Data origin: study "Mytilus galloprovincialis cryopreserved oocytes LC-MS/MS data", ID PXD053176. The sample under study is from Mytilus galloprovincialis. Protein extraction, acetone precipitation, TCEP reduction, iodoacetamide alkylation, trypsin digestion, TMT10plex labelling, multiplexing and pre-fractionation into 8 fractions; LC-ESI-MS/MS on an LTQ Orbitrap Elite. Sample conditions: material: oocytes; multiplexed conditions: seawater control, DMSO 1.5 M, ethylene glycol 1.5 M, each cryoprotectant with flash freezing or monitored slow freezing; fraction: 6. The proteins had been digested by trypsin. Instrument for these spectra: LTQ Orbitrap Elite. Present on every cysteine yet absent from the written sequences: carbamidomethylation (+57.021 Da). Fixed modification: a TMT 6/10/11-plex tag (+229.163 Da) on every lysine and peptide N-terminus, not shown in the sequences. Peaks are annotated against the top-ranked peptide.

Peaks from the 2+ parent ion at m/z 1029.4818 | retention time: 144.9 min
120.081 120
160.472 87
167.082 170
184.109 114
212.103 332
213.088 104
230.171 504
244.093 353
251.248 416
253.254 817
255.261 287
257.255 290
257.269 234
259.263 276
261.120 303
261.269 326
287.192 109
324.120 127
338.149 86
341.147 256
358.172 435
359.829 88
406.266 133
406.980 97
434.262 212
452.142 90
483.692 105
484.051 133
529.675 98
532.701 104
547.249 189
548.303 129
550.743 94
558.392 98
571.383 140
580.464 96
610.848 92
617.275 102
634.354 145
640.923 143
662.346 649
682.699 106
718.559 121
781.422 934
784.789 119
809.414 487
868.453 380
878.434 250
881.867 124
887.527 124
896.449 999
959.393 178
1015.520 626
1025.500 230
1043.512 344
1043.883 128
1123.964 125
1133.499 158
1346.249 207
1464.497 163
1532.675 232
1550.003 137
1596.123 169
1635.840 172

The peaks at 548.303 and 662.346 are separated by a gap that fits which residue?
Gap 114.043: asparagine (N), residue mass 114.043.

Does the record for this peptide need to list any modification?
No, none.

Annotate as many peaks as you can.
y2 (261.120), y3 (358.172), b1 (287.192), b2 (434.262), b4 (548.303), b5 (662.346), b6 (809.414), b7 (896.449), b8 (1043.512), y2-NH3 (244.093), y3-NH3 (341.147), b7-H2O (878.434), b8-H2O (1025.500), a2 (406.266), a5 (634.354), a6 (781.422), a7 (868.453), a8 (1015.520), immonium F (120.081), tag ion (230.171)

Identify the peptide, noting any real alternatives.
GFGGNFSFPGSGGSSQPNQ (0.99)

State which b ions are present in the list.
b1, b2, b4, b5, b6, b7 and b8.

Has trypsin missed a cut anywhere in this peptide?
Count: 0.

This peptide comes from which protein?
Transitional endoplasmic reticulum ATPase (MGAL_10B073396, A0A8B6DJV9), residues 709 to 727.